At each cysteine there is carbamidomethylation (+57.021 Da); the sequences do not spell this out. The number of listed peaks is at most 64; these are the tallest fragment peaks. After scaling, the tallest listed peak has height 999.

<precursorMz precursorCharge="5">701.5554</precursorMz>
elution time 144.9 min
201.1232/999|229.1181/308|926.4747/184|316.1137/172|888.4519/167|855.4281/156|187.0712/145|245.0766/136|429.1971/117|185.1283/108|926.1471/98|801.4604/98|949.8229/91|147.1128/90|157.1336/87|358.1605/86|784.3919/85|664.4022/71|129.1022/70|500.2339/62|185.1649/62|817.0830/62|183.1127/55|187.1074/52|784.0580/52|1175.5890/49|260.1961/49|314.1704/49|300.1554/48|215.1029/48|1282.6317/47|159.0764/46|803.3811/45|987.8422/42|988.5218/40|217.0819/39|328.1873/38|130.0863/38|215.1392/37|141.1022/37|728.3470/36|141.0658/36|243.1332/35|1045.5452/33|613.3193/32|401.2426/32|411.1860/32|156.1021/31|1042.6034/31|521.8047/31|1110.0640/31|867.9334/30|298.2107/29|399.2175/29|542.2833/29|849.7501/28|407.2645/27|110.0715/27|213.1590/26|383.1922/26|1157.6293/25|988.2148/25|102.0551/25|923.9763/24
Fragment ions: 102.0551 is E immonium, 110.0715 is H immonium, 129.1022 is y1-H2O, 130.0863 is y1-NH3, 147.1128 is y1, 157.1336 is internal LA-CO, 159.0764 is internal AD-CO, 185.1283 is internal LA, 185.1649 is internal LV-CO, 187.0712 is internal AD, 187.1074 is internal VD-CO, 201.1232 is a2, 213.1590 is internal LV, 215.1029 is internal VD, 215.1392 is internal EL-CO, 217.0819 is internal DE-CO, 229.1181 is b2, 243.1332 is internal EL, 245.0766 is internal DE, 260.1961 is y2, 298.2107 is internal LAL, 300.1554 is b3, 314.1704 is internal ELA, 316.1137 is internal ADE, 328.1873 is internal LVD, 358.1605 is internal DEL, 407.2645 is y3, 429.1971 is internal LADE, 521.8047 is y9(2+), 664.4022 is y6, 728.3470 is b7, 784.0580 is y20(3+), 784.3919 is y20(3+) isotope, 801.4604 is y7, 817.0830 is y21(3+), 855.4281 is y22(3+), 888.4519 is y23(3+), 923.9763 is y16(2+), 926.1471 is y24(3+), 926.4747 is y24(3+) isotope, 949.8229 is y25(3+), 1042.6034 is y9, 1045.5452 is y18(2+), 1110.0640 is y19(2+), 1157.6293 is y10, 1175.5890 is y20(2+), 1282.6317 is y22(2+)
Call: DLADELALVDVMEDKLKGEMMDLQHGSLFLK
Est. probability: 98%
Mods: none | Molecular formula: C153H251N37O50S3 | Calculated monoisotopic mass: 3502.7398 Da | Precursor mass error: +0.2 ppm | Backbone bonds with an ion: 18 of 30 | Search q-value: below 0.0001 | From protein: L-lactate dehydrogenase A chain (Ldha, P06151) | Neutral mass: 3502.741 Da | Stretches of unproven order: D1-L2, D4-L6, D14-K15, L16-M21, L23-Q24, G26-L28

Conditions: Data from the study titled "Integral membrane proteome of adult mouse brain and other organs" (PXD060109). Sample organism: Mus musculus. Experimental condition: genotype: wild type; material: skeletal muscle; extract: integral membrane fraction (carbonate-extracted); time: adult. Proteolytic enzyme: trypsin.